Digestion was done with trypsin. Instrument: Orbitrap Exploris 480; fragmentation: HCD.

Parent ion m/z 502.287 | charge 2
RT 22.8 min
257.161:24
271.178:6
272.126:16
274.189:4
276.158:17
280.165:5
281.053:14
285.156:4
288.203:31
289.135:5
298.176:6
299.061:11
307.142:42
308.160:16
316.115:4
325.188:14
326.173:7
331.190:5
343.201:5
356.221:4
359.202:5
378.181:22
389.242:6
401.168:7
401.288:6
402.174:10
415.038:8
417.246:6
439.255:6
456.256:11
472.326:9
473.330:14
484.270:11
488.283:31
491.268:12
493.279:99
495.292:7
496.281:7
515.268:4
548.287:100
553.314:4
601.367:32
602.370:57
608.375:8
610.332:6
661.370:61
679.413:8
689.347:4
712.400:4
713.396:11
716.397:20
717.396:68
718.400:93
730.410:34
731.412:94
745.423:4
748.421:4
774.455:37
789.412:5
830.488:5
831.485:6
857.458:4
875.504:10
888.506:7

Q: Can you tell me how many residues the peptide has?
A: Its length is 9 residues.

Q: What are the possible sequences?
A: QTILGLAC[Carbamidomethyl]K - 0.90

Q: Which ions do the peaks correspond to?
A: 307.14 = y2; 378.18 = y3; 491.27 = y4; 548.29 = y5; 661.37 = y6; 331.19 = y6++; 774.46 = y7; 875.50 = y8; 343.20 = b3; 857.46 = b8; 289.14 = y2-H2O; 325.19 = b3-H2O; 326.17 = b3-NH3; 439.26 = b4-NH3; 495.29 = b5-H2O; 496.28 = b5-NH3; 608.38 = b6-H2O; 679.41 = b7-H2O; 493.28 = prec-H2O++
Apparently also in the isolation window: GGGIDEALLR [z=2] - 285.16 = b4; 288.20 = y2; 401.29 = y3; 472.33 = y4; 601.37 = y5; 716.40 = y6